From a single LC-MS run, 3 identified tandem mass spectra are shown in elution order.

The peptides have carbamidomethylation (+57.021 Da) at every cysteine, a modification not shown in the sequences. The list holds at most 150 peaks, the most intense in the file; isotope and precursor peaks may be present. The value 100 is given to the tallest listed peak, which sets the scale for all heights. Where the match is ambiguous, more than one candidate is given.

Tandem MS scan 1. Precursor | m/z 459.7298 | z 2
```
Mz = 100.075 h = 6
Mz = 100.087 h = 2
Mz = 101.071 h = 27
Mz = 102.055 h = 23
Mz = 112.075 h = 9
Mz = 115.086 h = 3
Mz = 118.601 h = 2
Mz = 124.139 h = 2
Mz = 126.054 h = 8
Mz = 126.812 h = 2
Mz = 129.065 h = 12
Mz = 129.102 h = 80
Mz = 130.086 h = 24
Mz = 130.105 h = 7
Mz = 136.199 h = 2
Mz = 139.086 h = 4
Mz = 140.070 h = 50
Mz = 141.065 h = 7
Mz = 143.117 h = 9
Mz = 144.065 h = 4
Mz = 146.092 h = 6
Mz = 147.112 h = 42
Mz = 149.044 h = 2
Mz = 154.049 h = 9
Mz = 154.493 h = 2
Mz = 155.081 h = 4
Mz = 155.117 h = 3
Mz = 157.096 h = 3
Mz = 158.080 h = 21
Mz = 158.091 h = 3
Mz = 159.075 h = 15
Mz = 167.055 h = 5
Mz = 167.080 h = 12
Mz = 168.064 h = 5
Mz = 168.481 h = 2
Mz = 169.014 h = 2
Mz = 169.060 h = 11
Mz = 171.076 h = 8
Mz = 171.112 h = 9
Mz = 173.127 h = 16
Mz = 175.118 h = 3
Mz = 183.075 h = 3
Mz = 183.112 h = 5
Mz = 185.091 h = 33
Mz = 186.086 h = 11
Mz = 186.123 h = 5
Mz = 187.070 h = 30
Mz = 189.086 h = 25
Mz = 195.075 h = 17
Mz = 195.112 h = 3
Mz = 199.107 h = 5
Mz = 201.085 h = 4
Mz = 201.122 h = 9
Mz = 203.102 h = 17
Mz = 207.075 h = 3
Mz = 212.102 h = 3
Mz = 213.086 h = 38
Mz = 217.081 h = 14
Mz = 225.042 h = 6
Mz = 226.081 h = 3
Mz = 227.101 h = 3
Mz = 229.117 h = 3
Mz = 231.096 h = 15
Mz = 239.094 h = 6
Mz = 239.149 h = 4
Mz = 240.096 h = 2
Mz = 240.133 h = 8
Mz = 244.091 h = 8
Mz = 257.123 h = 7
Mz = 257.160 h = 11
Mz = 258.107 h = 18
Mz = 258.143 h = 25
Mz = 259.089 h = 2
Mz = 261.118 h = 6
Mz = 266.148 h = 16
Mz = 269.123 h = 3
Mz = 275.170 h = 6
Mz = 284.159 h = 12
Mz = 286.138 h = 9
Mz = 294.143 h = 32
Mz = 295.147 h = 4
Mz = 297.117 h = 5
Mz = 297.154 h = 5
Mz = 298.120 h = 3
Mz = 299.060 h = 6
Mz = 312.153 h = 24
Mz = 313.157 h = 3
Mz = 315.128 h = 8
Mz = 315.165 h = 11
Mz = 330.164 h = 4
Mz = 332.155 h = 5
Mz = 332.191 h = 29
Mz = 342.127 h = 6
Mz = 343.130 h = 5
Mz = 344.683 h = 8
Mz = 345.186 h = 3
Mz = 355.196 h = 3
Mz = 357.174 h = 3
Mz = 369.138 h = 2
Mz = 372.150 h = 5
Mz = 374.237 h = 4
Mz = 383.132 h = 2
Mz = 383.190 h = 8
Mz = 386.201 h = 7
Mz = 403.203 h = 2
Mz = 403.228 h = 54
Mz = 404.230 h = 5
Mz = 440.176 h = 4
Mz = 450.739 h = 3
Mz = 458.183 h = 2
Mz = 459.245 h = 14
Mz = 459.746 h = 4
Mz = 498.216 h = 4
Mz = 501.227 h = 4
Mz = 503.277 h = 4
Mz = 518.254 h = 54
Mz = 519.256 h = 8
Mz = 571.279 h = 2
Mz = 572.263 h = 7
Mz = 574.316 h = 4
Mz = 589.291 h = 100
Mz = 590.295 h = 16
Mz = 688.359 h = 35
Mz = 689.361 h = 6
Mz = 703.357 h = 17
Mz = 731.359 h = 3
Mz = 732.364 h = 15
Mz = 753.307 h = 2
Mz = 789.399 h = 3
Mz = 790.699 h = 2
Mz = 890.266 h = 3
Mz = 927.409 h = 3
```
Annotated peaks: 147.112 y_1, 275.170 y_2, 332.191 y_3, 403.228 y_4, 518.254 y_5, 589.291 y_6, 688.359 y_7, 344.683 y_7^2+, 789.399 y_8, 231.096 b_2, 330.164 b_3, 129.102 y_1-18, 130.086 y_1-17, 257.160 y_2-18, 258.143 y_2-17, 315.165 y_3-17, 386.201 y_4-17, 501.227 y_5-17, 571.279 y_6-18, 572.263 y_6-17, 213.086 b_2-18, 312.153 b_3-18, 383.190 b_4-18, 498.216 b_5-18, 102.055 a_1, 203.102 a_2, 129.065 int(AG), 143.117 int(VA-28), 158.091 int(GQ-28), 159.075 int(AD-28), 171.112 int(VA), 173.127 int(TV-28), 183.112 int(TV-18), 186.086 int(GQ), 187.070 int(AD), 201.122 int(TV), 244.091 int(DAG), 257.123 int(AGQ), 258.107 int(ADA), 286.138 int(VAD), 315.128 int(ADAG), 357.174 int(VADA), 372.150 int(DAGQ), 101.071 immonium Q, 130.105 y_1-18 isotope, 313.157 b_3-18 isotope, 345.186 y_7^2+ isotope, 404.230 y_4 isotope, 519.256 y_5 isotope, 590.295 y_6 isotope, 689.361 y_7 isotope
Leading candidate: ETVADAGQK
Confidence: 0.99
Other contenders: nothing close

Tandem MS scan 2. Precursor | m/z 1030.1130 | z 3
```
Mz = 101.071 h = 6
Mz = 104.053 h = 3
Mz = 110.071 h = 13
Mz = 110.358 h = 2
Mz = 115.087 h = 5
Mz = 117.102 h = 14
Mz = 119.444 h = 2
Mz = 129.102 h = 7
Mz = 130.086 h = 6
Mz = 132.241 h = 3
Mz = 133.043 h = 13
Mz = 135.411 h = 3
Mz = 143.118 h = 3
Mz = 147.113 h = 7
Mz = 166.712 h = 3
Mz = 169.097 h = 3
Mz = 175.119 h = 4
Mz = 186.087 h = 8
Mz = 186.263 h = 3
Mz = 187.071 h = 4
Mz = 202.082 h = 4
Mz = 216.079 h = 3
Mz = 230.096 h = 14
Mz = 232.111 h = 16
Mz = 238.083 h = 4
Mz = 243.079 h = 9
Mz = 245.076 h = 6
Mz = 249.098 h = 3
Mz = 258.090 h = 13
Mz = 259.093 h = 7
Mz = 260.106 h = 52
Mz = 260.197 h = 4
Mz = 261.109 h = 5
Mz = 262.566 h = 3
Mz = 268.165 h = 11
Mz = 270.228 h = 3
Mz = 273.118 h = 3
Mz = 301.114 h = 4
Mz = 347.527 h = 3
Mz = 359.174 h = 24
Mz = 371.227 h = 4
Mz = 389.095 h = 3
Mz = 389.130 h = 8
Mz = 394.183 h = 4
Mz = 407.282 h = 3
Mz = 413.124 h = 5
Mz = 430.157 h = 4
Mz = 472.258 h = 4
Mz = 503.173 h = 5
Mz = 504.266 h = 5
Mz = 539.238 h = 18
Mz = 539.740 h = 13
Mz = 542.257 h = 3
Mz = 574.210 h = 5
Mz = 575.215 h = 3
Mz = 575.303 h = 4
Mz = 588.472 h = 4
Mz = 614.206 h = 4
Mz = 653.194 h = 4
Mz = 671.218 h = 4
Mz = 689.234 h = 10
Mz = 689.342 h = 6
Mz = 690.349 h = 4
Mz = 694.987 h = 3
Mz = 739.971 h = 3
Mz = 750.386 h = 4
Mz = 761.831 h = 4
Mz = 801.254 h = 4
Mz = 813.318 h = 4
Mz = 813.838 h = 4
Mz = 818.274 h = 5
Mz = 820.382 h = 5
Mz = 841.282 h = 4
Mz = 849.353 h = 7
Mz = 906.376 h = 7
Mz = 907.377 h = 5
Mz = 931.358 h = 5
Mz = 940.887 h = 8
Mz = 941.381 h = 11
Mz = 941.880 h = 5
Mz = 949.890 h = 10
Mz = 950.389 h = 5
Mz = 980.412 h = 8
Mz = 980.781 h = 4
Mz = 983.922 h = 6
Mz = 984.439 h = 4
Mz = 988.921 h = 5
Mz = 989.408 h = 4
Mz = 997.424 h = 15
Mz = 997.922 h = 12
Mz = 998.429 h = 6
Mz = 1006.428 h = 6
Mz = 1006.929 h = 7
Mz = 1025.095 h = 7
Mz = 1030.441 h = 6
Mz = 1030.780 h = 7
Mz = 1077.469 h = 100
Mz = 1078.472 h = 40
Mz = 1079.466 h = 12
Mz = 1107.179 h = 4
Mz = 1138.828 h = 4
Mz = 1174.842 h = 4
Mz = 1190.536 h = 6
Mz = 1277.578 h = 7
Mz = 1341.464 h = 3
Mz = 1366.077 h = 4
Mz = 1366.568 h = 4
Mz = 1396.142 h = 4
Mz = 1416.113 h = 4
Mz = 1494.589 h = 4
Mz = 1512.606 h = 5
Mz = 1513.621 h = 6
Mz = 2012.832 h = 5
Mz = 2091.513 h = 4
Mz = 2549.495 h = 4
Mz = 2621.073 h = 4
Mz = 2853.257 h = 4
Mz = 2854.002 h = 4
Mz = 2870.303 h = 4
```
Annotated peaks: 147.113 y_1, 260.197 y_2, 504.266 y_4, 575.303 y_5, 689.342 y_6, 820.382 y_7, 980.412 y_8, 1077.469 y_9, 539.238 y_9^2+, 1277.578 y_11, 260.106 b_2, 359.174 b_3, 472.258 b_4, 1512.606 b_13, 813.838 b_14^2+, 849.353 b_15^2+, 906.376 b_16^2+, 949.890 b_17^2+, 1006.428 b_18^2+, 129.102 y_1-18, 130.086 y_1-17, 371.227 y_3-18, 940.887 b_17-18^2+, 941.381 b_17-17^2+, 997.424 b_18-18^2+, 232.111 a_2, 186.087 int(AN), 187.071 int(AD), 202.082 int(NS), 230.096 int(PC-28), 245.076 int(DE), 258.090 int(PC), 273.118 int(ANS), 301.114 int(GDQ), 389.130 int(PCM), 394.183 int(QQH), 413.124 int(HCD), 430.157 int(DEAN), 503.173 int(PCMN), 574.210 int(PCMNA), 689.234 int(PCMNAD), 101.071 immonium Q, 104.053 immonium M, 110.071 immonium H, 133.043 immonium C(cam), 261.109 b_2 isotope, 539.740 y_9^2+ isotope, 575.215 int(PCMNA) isotope, 690.349 y_6 isotope, 941.880 b_17-17^2+ isotope, 950.389 b_17^2+ isotope, 997.922 b_18-18^2+ isotope, 998.429 b_18-18^2+ 2nd isotope, 1006.929 b_18^2+ isotope, 1078.472 y_9 isotope, 1079.466 y_9 2nd isotope, 1513.621 b_13 isotope
Leading candidate: VCVLGDQQHCDEANANSIPCMNADELK
Confidence: 0.99
Other contenders: nothing close

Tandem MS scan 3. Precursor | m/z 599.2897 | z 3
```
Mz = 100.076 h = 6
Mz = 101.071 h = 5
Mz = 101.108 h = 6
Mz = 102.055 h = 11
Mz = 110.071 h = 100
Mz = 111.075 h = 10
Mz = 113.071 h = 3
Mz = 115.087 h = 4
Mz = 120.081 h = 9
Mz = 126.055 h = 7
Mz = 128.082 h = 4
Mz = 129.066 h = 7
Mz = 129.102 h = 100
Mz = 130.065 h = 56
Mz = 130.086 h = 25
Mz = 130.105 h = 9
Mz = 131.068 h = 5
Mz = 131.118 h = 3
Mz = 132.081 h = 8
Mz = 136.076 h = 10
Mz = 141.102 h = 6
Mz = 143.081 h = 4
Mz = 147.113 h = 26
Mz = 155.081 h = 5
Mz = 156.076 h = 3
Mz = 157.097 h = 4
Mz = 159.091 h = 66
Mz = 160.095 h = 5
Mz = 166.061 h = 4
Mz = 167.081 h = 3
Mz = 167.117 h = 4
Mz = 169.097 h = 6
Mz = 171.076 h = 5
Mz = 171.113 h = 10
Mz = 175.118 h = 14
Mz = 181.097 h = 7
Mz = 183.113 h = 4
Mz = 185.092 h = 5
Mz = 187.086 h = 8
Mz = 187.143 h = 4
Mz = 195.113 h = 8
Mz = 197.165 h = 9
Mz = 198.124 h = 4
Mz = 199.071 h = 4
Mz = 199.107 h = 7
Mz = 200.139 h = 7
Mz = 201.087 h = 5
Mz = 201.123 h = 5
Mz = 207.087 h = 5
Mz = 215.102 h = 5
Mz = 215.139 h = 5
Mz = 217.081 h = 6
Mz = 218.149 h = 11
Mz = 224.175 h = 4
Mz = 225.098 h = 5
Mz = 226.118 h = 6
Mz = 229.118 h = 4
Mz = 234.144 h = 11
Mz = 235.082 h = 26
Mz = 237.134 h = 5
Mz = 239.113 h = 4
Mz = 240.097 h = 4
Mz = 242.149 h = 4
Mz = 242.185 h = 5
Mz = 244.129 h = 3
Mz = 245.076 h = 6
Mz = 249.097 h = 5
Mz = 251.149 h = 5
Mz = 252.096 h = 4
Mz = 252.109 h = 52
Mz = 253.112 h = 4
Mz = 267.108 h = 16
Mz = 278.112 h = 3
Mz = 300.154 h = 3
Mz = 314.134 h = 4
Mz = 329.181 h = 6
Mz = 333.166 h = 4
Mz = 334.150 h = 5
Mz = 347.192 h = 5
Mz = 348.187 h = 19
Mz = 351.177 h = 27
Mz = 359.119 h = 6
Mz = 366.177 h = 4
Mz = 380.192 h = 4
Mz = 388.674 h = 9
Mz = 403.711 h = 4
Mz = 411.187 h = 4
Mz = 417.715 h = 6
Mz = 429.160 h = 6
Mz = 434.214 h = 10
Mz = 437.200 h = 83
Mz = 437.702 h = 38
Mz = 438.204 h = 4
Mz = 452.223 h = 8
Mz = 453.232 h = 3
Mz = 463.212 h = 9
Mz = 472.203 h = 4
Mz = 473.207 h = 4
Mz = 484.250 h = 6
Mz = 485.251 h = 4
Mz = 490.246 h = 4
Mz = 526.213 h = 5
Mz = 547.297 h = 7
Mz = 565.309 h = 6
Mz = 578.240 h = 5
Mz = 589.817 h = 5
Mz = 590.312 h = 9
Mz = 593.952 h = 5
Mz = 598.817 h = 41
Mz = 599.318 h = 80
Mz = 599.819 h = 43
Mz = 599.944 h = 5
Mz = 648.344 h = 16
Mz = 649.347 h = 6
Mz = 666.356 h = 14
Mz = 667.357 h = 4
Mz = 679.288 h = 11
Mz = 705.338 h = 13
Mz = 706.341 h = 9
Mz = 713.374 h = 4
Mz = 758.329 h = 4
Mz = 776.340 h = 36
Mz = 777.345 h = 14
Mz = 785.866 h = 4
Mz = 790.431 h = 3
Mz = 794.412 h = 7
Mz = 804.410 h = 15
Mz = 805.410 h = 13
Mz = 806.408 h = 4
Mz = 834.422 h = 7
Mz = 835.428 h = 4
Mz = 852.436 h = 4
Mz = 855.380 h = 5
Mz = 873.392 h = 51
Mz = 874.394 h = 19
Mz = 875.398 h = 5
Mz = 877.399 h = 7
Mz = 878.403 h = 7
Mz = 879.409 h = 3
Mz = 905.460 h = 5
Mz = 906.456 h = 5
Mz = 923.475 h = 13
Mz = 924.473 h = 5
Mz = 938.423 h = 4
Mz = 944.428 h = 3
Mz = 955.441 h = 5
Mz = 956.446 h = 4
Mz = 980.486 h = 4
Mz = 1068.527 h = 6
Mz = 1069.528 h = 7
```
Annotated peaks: 147.113 y_1, 234.144 y_2, 348.187 y_4, 463.212 y_5, 578.240 y_6, 679.288 y_7, 776.340 y_8, 388.674 y_8^2+, 873.392 y_9, 437.200 y_9^2+, 944.428 y_10, 252.109 b_2, 351.177 b_3, 452.223 b_4, 565.309 b_5, 666.356 b_6, 852.436 b_7, 923.475 b_8, 129.102 y_1-18, 130.086 y_1-17, 758.329 y_8-18, 855.380 y_9-18, 235.082 b_2-17, 333.166 b_3-18, 334.150 b_3-17, 434.214 b_4-18, 547.297 b_5-18, 648.344 b_6-18, 834.422 b_7-18, 417.715 b_7-18^2+, 905.460 b_8-18, 453.232 b_8-18^2+, 141.102 int(AP-28), 167.117 int(PP-28), 169.097 int(AP), 171.113 int(PT-28), 181.097 int(PT-18), 183.113 int(VT-18), 187.143 int(TL-28), 195.113 int(PP), 199.071 int(TD-18), 199.107 int(PT), 201.123 int(VT), 215.139 int(TL), 217.081 int(TD), 237.134 int(HV), 314.134 int(PTD), 411.187 int(PPTD), 429.160 int(PTDD), 526.213 int(PPTDD), 101.108 immonium K, 110.071 immonium H, 159.091 immonium W, 111.075 immonium H isotope, 130.105 y_1-18 isotope, 160.095 immonium W isotope, 253.112 b_2 isotope, 437.702 y_9^2+ isotope, 438.204 y_9^2+ 2nd isotope, 649.347 b_6-18 isotope, 667.357 b_6 isotope, 777.345 y_8 isotope, 835.428 b_7-18 isotope, 874.394 y_9 isotope, 875.398 y_9 2nd isotope, 906.456 b_8-18 isotope, 924.473 b_8 isotope
Leading candidate: NHVTLTWAPPTDDGGSK
Confidence: 0.99
Other contenders: nothing close
Probable second peptide in the scan: IDKEYNNIVDELNSK [z=3] - 229.118 b_2, 590.312 y_5, 705.338 y_6, 804.410 y_7, 877.399 b_7

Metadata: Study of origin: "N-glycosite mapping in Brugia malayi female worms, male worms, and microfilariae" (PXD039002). Sample origin: Brugia malayi. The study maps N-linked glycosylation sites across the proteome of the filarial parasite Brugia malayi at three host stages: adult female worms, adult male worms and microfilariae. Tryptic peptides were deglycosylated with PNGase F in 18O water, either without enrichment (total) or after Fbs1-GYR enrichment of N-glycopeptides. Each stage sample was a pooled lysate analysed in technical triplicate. The sample: material: whole worms; time: adult male; treatment: PNGase F deglycosylation in 18O water; extract: total tryptic peptides (no enrichment). Proteins were proteolysed with trypsin. Tandem mass spectra were obtained on Q Exactive.